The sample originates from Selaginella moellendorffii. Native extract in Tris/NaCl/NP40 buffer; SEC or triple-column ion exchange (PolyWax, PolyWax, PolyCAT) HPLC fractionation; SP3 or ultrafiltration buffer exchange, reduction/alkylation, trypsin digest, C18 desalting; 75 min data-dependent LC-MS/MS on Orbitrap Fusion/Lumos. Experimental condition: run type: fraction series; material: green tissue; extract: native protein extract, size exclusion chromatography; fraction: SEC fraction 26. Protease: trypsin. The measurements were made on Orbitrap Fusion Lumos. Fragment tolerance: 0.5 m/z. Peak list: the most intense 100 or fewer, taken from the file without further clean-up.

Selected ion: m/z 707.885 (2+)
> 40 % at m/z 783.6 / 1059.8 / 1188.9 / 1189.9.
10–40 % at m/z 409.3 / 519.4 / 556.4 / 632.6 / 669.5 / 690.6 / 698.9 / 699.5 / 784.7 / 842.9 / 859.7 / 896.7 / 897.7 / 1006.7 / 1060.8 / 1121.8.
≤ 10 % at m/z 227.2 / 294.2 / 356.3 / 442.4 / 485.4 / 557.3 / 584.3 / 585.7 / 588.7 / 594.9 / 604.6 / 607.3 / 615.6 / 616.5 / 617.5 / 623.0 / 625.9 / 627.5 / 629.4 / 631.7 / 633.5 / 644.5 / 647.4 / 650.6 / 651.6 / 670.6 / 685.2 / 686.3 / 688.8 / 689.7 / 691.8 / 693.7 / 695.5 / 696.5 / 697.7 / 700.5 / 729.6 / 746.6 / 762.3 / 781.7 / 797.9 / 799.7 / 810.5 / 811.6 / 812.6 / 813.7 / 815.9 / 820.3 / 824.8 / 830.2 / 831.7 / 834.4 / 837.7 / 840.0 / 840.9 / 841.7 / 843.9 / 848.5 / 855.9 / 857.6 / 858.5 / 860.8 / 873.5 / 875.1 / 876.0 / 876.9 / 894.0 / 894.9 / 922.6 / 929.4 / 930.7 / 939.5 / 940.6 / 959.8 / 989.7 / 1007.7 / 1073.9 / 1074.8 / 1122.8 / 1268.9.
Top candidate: LLEYINLFDFK, confident, 99%
Modifications: none; Explained intensity: 63%; Measured neutral mass: 1413.755 Da
Peak identities:
  356.3 b3
  409.3 y3
  519.4 b4
  556.4 y4
  557.3 y4 M+1
  594.9 y9++
  632.6 b5
  633.5 b5 M+1
  669.5 y5
  698.9 precursor-H2O++
  729.6 b6-NH3
  746.6 b6
  783.6 y6
  784.7 y6 M+1
  831.7 a7
  841.7 b7-H2O
  859.7 b7
  860.8 b7 M+1
  896.7 y7
  897.7 y7 M+1
  989.7 b8-NH3
  1006.7 b8
  1007.7 b8 M+1
  1059.8 y8
  1060.8 y8 M+1
  1121.8 b9
  1122.8 b9 M+1
  1188.9 y9
  1189.9 y9 M+1
  1268.9 b10